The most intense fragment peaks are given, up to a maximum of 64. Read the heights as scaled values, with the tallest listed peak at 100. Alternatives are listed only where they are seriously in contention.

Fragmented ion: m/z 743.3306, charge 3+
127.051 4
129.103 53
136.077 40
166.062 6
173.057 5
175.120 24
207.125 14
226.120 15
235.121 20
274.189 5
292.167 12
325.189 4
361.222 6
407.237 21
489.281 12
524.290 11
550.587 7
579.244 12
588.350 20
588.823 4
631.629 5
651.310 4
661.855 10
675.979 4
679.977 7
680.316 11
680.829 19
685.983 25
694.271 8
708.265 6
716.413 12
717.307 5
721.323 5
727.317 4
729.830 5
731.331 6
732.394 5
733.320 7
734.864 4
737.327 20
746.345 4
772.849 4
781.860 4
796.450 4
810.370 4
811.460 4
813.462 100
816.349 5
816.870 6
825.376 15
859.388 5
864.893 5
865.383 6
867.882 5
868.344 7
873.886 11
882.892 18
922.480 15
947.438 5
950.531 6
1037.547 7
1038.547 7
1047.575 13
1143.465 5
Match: GDYKDSSDFGAPHPQVQSVR, carrying a calcium ion in place of two protons (+37.947 Da) at an undetermined site (prob. 90%)
Measured neutral mass: 2226.970 Da
Assigned peaks:
127.051 4 n/a
129.103 53 n/a
136.077 40 Y immonium
166.062 6 n/a
173.057 5 b2
175.120 24 y1
207.125 14 int. PH-CO
226.120 15 int. PQ
235.121 20 int. PH
274.189 5 y2
292.167 12 int. YK
325.189 4 int. PQV
361.222 6 y3
407.237 21 y7^2
489.281 12 y4
524.290 11 y9^2
550.587 7 n/a
579.244 12 b5
588.350 20 y5
588.823 4 n/a
631.629 5 y17^3
651.310 4 n/a
661.855 10 y12^2
675.979 4 n/a
679.977 7 n/a
680.316 11 n/a
680.829 19 n/a
685.983 25 y18^3
694.271 8 n/a
708.265 6 b13^2
716.413 12 y6
717.307 5 n/a
721.323 5 n/a
727.317 4 n/a
729.830 5 y13-NH3^2
731.331 6 n/a
732.394 5 n/a
733.320 7 n/a
734.864 4 n/a
737.327 20 parent-H2O^3
746.345 4 n/a
772.849 4 y14-H2O^2
781.860 4 y14^2
796.450 4 n/a
810.370 4 n/a
811.460 4 n/a
813.462 100 y7
816.349 5 n/a
816.870 6 y15-NH3^2
825.376 15 y15^2
859.388 5 n/a
864.893 5 n/a
865.383 6 n/a
867.882 5 n/a
868.344 7 n/a
873.886 11 y16-H2O^2
882.892 18 y16^2
922.480 15 n/a
947.438 5 n/a
950.531 6 y8
1037.547 7 n/a
1038.547 7 n/a
1047.575 13 y9
1143.465 5 n/a

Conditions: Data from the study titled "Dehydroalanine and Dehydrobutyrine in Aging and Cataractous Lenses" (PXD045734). Organism of origin: Homo sapiens. The sample: material: lens fiber cells; extract: urea-insoluble fraction. Digested with trypsin. The measurements used Q Exactive as the mass spectrometer and HCD for fragmentation.